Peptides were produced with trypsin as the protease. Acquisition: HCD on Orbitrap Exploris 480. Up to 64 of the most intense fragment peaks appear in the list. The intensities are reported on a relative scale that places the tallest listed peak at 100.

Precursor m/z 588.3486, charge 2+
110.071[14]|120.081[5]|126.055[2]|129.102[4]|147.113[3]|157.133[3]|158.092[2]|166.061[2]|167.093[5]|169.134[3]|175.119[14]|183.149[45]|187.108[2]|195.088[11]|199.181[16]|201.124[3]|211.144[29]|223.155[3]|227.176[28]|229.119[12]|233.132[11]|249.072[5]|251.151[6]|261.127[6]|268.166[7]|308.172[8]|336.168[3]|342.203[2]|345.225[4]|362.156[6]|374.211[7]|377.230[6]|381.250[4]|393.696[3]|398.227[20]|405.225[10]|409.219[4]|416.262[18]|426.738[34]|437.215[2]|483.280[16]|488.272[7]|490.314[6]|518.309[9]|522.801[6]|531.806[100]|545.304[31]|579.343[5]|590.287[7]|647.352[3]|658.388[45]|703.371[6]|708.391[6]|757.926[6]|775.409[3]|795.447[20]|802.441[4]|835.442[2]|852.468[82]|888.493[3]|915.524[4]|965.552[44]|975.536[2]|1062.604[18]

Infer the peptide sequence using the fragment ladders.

For the precursor at m/z 588.3486 in charge state 2+, the neutral mass is 1174.683 Da.

The y ladder begins at 19.018 (water plus a proton) and is read from the C-terminus:
y1 175.119: +156.101 = R
y3 345.225: +170.106 = perhaps A + V, or G + L/I (order unknown)
y4 416.262: +71.037 = A
y5 545.304: +129.042 = E
y6 658.388: +113.084 = L/I
y7 795.447: +137.059 = H
y8 852.468: +57.021 = G
y9 965.552: +113.084 = L/I
y10 1062.604: +97.052 = P
What remains between the final y ion and the whole peptide (MH+)? 113.09 = L/I

b fragments, read from the N-terminus, starting with one proton (1.007):
b2 211.144: +210.137 = perhaps L/I + P (order unknown)
b4 381.250: +170.106 = perhaps A + V, or G + L/I (order unknown)
b5 518.309: +137.059 = H
b? 888.493: +370.184 = a gap, not read here
Step from the final b ion to the whole peptide (MH+ - H2O): 269.19 = perhaps L/I + R (order unknown)

Joining the ladders at b 888.493 and y 345.225: 57.02 = G
Joining the ladders at b 888.493 and y 175.119: 113.09 = L/I

IPIGHIEAGLR matches; calculated mass 1174.682 Da. The mass differences alone cannot distinguish L from I.

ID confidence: very strong
Peaks accounted for: 531.806 is y10++, 852.468 is y8, 183.149 is a2, 658.388 is y6, 965.552 is y9, 426.738 is y8++, 545.304 is y5, 211.144 is b2, 398.227 is y7++, 795.447 is y7, 1062.604 is y10, 416.262 is y4, 483.280 is y9++, 175.119 is y1, 110.071 is H immonium, 195.088 is int GH, 405.225 is int PIGH, 518.309 is b5, 308.172 is int IGH, 268.166 is int PIG, 251.151 is int HI, 490.314 is a5, 522.801 is y10-H2O++, 579.343 is parent-H2O++, 167.093 is int GH-CO, 345.225 is y3, 381.250 is b4, 223.155 is int HI-CO, 888.493 is b9, 647.352 is int PIGHIE, 158.092 is y1-NH3, 835.442 is y8-NH3, 437.215 is int GHIE
Likely co-fragmented peptide: M(ox)ILVIGGGSQGK/2 at m/z 588.33, with 147.113 is y1, 261.127 is b2, 374.211 is b3, 590.287 is y7, 703.371 is y8, 802.441 is y9, 915.524 is y10